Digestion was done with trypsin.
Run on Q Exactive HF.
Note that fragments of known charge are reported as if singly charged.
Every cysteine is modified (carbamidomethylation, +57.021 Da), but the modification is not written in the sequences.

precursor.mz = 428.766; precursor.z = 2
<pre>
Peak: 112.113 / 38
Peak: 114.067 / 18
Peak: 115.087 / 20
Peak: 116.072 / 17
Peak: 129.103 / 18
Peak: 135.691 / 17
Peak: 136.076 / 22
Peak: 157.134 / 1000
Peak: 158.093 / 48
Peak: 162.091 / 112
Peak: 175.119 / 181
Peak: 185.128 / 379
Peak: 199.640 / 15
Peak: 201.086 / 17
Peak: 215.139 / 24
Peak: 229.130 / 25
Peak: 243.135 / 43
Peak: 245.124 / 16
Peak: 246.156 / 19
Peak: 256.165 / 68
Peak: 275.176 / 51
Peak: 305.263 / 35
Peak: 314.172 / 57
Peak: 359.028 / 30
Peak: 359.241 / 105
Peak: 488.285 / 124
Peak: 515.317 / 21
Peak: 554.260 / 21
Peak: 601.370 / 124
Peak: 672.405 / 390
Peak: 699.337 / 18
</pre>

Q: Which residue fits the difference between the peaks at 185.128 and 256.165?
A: For a gap of 71.037, the match is alanine (A), with residue mass 71.037.

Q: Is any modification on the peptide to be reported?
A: No, none to report.

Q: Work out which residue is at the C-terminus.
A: The residue is arginine (R).

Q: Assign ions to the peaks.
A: 175.119 (y1 +R); 246.156 (y2 +A); 359.241 (y3 +L); 488.285 (y4 +E); 601.370 (y5 +L); 672.405 (y6 +A); 185.128 (b2 +AI); 256.165 (b3 +A); 158.093 (y1-NH3); 229.130 (y2-NH3); 157.134 (a2); 215.139 (LE-CO internal); 243.135 (LE internal); 314.172 (ALE internal)

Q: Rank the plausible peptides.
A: AIALELAR - confident

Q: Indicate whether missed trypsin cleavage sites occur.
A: No site was missed.

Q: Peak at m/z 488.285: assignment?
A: m/z 488.285, ion y4, the last 4 residues (ELAR), charge 1+.

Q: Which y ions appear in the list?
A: y1, y2, y3, y4, y5 and y6.

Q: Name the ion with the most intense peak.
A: The peak at m/z 157.134 is assigned to a2, which represents the first 2 residues (AI), charge 1+, minus CO.